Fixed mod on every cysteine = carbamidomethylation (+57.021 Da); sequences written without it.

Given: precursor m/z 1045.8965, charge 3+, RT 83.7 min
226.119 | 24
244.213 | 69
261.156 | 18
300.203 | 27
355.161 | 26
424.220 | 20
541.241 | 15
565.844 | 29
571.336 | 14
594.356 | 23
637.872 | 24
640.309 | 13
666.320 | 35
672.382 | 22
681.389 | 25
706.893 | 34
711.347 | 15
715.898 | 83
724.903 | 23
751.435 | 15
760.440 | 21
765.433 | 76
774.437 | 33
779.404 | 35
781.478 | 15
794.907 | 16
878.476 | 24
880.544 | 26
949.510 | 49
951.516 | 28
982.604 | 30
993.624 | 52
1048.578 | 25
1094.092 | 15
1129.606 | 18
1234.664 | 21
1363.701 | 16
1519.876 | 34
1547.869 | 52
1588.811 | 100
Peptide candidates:
  RIPGFPIVLHGSSSVPQEWVAVINQYGGK 0.99
Modified residues: none | Mass error: +0.4 ppm | From protein: fructose-bisphosphate aldolase (EHI_098570, C4LXD7) | Taxon: Entamoeba histolytica | Order taken from the database: R1-F5, P6-I7, P16-Q17, N24-Q25, G27-K29
Annotated peaks: y(14) = 1588.811, b(14)-H2O++ = 715.898, b(15)-H2O++ = 765.433, b(9) = 993.624, b(15) = 1547.869, y(9) = 949.510, y(6) = 666.320, y(7) = 779.404, a(15) = 1519.876, b(15)++ = 774.437, b(10)++ = 565.844, b(18)++ = 951.516, b(8) = 880.544, internal-PQE = 355.161, y(10) = 1048.578, b(13)++ = 681.389, b(12)++ = 637.872, internal-PQ = 226.119, y(8) = 878.476, b(11)++ = 594.356, b(14)++ = 724.903, b(13)-H2O++ = 672.382, y(11) = 1234.664, y(4) = 424.220, y(3) = 261.156, b(21)++ = 1129.606, y(14)++ = 794.907, y(12) = 1363.701, b(7) = 781.478, internal-PQEW = 541.241, internal-PQEWVA = 711.347, b(20)++ = 1094.092, b(5) = 571.336, internal-PQEWV = 640.309

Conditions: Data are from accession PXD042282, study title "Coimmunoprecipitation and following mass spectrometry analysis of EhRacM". Origin (species): Entamoeba histolytica HM-1:IMSS. The digesting enzyme was trypsin. For these measurements the instrument was Orbitrap Fusion Lumos.